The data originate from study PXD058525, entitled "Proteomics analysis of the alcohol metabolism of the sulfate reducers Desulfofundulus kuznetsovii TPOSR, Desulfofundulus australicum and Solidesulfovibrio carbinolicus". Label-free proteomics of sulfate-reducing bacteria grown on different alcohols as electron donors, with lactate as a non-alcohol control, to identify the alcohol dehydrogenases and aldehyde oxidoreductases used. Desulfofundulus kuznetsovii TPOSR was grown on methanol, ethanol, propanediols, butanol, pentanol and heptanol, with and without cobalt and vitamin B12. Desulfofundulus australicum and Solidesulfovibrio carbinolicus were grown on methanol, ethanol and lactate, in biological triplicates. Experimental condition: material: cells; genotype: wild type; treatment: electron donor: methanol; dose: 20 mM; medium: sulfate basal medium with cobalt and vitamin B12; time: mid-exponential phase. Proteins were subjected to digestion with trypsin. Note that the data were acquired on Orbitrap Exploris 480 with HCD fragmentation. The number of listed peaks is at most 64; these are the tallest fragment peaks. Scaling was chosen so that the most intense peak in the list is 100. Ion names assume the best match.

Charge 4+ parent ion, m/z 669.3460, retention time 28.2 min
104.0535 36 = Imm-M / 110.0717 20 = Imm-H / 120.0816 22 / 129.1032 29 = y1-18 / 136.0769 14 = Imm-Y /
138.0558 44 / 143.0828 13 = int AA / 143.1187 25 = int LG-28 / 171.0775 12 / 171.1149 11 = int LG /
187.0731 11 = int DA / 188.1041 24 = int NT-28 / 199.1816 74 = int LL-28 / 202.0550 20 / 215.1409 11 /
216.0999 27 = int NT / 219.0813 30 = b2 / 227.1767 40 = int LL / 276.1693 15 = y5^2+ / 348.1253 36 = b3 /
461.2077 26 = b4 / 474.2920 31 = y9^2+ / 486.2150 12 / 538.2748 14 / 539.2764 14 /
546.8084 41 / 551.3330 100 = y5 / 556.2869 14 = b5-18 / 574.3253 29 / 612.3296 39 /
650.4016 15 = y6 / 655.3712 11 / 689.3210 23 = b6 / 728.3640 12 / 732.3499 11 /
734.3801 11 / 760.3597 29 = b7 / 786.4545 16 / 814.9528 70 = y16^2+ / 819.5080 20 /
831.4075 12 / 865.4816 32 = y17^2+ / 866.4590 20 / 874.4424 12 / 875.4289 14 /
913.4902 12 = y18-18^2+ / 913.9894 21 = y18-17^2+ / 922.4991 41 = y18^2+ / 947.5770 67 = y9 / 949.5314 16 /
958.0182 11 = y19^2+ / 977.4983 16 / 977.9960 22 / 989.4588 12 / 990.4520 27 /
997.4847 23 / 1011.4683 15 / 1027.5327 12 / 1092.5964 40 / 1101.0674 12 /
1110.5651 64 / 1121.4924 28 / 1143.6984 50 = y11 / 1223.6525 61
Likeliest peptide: AM[Oxidation]ELLDAANTGAYGHPVPTVVPLGHK (90%)
Chemical formula: C119H188N32O36S
Theoretical neutral mass: 2673.3585 Da
Backbone bonds with an ion: 12 of 25
Source protein: Hydroxylamine reductase (hcp, A0A4P6I3Q1)
Measured neutral mass: 2673.355 Da
Residues the ladder does not order: A1-M2, L5-D6, G11-H15, P16-V17, P18-V20, P22-K26